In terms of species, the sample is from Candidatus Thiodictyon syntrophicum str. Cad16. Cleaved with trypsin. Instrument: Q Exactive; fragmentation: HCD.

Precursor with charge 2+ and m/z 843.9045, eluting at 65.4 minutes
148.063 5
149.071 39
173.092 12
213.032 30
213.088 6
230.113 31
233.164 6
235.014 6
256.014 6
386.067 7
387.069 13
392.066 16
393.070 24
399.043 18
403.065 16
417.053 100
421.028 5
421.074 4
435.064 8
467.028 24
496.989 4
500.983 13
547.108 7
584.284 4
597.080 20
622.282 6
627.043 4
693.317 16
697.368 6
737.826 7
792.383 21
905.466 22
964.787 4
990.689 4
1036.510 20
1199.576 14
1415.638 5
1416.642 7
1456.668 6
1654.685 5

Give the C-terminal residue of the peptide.
R, that is, arginine.

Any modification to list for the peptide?
The answer is no.

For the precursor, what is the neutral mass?
1685.794 Da, calculated as (m/z − 1.00728) × 2.

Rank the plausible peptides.
1. TAVTDYMIVASGTSDR 0.99

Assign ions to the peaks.
y6 622.282, y7 +A 693.317, y8 +V 792.383, y9 +I 905.466, y10 +M 1036.510, y11 +Y 1199.576, y13 +TD 1415.638, b2 +TA 173.092, y13 isotope 1416.642

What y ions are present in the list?
y6, y7, y8, y9, y10, y11 and y13.

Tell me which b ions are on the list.
b2.

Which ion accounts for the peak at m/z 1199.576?
The ion at m/z 1199.576 is y11, corresponding to the last 11 residues (YMIVASGTSDR), charge 1+.

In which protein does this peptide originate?
Ribosomal silencing factor RsfS (rsfS, A0A2K8U3G2), residues 31 to 46.